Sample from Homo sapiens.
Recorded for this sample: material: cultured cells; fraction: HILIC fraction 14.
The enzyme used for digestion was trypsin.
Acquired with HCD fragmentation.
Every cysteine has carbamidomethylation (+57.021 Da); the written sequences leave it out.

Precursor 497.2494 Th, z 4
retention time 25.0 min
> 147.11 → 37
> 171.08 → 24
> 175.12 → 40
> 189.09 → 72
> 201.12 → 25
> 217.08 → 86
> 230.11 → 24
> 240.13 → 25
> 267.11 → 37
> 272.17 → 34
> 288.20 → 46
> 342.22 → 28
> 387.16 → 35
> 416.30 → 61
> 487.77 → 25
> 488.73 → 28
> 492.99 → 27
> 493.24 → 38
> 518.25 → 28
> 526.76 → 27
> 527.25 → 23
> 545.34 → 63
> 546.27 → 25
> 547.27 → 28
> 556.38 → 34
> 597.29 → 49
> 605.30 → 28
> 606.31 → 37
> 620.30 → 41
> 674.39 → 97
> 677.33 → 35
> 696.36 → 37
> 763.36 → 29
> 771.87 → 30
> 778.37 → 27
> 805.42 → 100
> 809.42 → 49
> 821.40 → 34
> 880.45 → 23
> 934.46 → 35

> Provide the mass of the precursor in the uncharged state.
It comes to 1984.968 Da, via (m/z − 1.00728) × 4.

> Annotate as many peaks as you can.
mz,ion
147.11,y1
416.30,y3
492.99,parent-NH3++++
493.24,parent-NH3++++ M+1
526.76,b9++
545.34,y4
674.39,y5
763.36,y12-NH3++
771.87,y12++
805.42,y6
821.40,y13++
934.46,y7

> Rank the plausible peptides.
#1 KSEVNDKNHEMEEIRK (confident)

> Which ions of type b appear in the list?
b9.

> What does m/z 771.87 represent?
m/z: 771.87 | Ion: y12++ | Description: the last 12 residues (NDKNHEMEEIRK), charge 2+

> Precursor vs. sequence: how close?
The error is +2.4 ppm relative to the theoretical m/z of 497.2482.

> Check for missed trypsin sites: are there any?
The enzyme failed to cut after K1, K7 and R15, giving a count of 3.